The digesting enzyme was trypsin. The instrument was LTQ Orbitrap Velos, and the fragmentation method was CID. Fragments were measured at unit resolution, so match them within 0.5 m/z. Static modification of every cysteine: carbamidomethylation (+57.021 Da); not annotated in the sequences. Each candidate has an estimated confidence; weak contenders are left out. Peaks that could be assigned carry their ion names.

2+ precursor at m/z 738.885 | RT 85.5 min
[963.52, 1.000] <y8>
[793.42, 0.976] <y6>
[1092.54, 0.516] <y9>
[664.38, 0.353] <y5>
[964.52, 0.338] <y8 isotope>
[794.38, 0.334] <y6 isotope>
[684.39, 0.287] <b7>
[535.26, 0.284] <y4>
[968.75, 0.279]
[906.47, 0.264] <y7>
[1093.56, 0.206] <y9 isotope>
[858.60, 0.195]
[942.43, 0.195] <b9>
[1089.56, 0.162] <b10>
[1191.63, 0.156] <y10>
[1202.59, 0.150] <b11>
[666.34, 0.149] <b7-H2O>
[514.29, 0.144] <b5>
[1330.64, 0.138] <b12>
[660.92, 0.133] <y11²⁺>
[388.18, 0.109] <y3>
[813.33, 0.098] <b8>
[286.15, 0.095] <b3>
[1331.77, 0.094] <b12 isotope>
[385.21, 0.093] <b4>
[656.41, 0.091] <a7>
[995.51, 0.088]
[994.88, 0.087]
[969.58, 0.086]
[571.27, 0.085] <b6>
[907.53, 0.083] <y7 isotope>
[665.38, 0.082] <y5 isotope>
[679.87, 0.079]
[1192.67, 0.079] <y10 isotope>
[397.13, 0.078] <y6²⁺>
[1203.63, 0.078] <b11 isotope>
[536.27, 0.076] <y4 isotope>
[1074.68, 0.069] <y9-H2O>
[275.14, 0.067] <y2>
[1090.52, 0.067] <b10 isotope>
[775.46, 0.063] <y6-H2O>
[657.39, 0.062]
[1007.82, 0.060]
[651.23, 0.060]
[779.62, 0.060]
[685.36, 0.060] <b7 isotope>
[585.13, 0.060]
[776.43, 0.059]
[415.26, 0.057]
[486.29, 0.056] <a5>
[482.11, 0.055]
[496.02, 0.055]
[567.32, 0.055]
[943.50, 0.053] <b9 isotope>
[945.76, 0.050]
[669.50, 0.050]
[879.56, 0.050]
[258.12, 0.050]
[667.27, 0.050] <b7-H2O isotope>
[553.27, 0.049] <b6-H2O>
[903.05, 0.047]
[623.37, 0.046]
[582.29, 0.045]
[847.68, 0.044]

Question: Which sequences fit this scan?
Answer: {"GVEVEGIEEFIQK": "99%"}

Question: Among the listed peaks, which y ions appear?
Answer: y2, y3, y4, y5, y6, y7, y8, y9, y10 and y11.

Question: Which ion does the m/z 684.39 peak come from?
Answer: At m/z 684.39: b7, corresponding to the first 7 residues (GVEVEGI), charge 1+.

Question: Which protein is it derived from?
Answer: Large ribosomal subunit protein uL11 (rplK, Q600J6, Mesomycoplasma hyopneumoniae), residues 133 to 145.